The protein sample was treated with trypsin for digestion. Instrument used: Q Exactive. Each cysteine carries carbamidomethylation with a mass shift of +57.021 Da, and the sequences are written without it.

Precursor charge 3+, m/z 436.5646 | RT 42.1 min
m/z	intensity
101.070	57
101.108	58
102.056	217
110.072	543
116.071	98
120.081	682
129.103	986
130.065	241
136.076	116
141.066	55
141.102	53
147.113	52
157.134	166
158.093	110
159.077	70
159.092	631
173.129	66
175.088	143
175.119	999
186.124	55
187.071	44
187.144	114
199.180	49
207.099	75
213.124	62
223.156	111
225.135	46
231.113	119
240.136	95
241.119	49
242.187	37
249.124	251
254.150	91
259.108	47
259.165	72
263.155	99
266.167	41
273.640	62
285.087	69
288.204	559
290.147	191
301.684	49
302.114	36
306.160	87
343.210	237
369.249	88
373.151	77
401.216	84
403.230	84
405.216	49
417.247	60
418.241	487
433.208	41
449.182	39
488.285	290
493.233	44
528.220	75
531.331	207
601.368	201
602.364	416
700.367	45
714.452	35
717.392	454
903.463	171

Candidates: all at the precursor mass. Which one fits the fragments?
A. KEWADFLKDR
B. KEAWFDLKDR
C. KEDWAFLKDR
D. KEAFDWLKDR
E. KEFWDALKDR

Result: E, KEFWDALKDR. Matched b and y ions per candidate: 5 for A, 5 for B, 5 for C, 6 for D and 10 for E.

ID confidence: firm
Explained peaks: 175.119 y(1), 120.081 F immonium, 159.092 W immonium, 418.241 y(3), 717.392 y(6), 602.364 y(5), 102.056 E immonium, 531.331 y(4), 290.147 y(2), 903.463 y(7), 158.093 y(1)-NH3, 240.136 b(2)-H2O, 401.216 y(3)-NH3, 373.151 int. WDA, 159.077 int. DA-CO, 101.108 a(1), 241.119 b(2)-NH3, 405.216 b(3), 301.684 y(5)++, 700.367 y(6)-NH3, 187.071 int. DA, 266.167 y(4)++, 449.182 int. FWD, 242.187 int. LK, 302.114 int. WD